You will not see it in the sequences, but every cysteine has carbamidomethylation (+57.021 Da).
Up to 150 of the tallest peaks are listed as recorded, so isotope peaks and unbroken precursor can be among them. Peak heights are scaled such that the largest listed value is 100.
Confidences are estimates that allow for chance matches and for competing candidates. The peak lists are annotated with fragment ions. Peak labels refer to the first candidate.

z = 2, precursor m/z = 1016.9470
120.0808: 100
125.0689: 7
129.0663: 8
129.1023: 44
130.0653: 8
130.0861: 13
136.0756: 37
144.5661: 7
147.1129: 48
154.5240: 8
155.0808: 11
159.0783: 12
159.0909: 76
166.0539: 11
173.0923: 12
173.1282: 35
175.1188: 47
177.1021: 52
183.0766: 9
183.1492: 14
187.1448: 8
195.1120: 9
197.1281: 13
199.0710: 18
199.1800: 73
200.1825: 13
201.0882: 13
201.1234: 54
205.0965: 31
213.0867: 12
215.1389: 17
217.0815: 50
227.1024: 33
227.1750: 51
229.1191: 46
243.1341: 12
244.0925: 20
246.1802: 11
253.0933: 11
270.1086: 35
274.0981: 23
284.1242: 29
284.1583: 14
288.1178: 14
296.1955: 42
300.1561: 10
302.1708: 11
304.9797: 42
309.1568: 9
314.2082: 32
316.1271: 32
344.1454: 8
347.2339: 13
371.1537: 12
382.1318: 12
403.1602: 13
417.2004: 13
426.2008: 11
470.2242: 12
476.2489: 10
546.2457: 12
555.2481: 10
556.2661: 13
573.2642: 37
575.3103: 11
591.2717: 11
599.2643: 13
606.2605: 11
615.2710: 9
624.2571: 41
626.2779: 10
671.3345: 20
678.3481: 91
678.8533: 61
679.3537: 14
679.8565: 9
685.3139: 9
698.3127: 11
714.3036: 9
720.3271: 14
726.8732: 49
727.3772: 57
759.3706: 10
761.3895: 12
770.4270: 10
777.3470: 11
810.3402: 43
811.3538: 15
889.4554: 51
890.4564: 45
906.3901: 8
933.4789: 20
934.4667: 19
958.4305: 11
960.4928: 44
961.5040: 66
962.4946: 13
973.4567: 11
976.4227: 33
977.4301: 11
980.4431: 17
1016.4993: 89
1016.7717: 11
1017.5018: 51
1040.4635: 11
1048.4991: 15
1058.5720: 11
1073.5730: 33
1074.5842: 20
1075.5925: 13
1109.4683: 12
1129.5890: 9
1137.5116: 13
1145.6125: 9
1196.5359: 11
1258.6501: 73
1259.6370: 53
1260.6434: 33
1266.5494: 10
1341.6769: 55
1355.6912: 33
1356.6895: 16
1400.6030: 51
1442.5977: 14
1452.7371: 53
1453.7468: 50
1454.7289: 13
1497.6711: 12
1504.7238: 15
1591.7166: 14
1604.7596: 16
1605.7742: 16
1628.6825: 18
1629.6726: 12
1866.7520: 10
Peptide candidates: no reliable match
Observed mass: 2031.879 Da

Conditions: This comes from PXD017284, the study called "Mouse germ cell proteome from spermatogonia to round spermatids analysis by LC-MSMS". Sample origin: Mus musculus. Conditions of this sample: material: male germ cells; time: round spermatids; fraction: fraction 1. Peptides were generated by digestion with trypsin. Fragmentation by HCD; spectra measured on Q Exactive HF.